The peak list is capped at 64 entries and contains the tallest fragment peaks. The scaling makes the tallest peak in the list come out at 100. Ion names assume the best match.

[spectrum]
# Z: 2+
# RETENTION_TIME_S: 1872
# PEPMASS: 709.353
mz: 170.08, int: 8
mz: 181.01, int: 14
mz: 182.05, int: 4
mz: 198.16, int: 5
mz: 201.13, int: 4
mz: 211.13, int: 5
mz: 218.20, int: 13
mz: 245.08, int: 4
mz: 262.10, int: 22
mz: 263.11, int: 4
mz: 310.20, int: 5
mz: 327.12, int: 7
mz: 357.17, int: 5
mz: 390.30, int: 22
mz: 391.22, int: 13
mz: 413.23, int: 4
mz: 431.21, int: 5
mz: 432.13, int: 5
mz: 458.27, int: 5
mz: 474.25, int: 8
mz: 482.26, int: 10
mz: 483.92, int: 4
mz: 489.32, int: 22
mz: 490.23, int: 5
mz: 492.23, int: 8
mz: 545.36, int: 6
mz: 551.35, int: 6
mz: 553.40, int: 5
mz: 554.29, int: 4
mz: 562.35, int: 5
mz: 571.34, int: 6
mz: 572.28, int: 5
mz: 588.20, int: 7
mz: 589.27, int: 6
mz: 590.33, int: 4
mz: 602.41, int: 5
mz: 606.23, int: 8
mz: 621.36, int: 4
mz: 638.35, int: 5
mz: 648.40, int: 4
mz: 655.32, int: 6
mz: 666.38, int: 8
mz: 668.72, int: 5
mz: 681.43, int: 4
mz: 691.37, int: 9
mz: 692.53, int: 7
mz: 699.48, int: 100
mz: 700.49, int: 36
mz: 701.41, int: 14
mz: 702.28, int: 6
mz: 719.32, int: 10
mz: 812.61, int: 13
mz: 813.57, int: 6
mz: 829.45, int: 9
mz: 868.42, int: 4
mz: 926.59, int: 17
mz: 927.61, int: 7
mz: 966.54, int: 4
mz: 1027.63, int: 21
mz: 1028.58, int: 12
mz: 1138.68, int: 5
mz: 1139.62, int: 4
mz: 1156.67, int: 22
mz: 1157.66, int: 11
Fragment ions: 218.20: y2 | 390.30: y4 | 489.32: y5 | 602.41: y6 | 699.48: y7 | 812.61: y8 | 926.59: y9 | 1027.63: y10 | 1156.67: y11 | 262.10: b2 | 391.22: b3 | 492.23: b4 | 606.23: b5 | 719.32: b6 | 1028.58: b9 | 201.13: y2-NH3 | 681.43: y7-H2O | 1138.68: y11-H2O | 245.08: b2-NH3 | 474.25: b4-H2O | 588.20: b5-H2O | 691.37: a6 | 490.23: y5 isotope | 813.57: y8 isotope | 927.61: y9 isotope | 1157.66: y11 isotope
Likeliest peptide: NM[+15.9949]ETNIPIVGDAK
Probability: 0.99
Alternative assignments: none in contention
Chemical formula: C59H100N16O22S | Monoisotopic mass: 1416.6919 Da | Share of listed intensity explained: 60% | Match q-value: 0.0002 | Precursor neutral mass: 1416.691 Da | Residues whose order the peaks leave open: N1-M2, G10-D11, A12-K13

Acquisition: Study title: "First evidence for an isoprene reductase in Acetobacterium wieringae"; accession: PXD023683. Recorded for this sample: organism: enrichment culture (Acetobacterium wieringae and Comamonas sp.); material: cells; medium: H2/bicarbonate minimal medium; treatment: no isoprene; time: 10 days. Protease used: trypsin. These are HCD spectra acquired on Orbitrap Fusion Lumos. Low-resolution MS/MS; allow 0.5 m/z on fragment masses.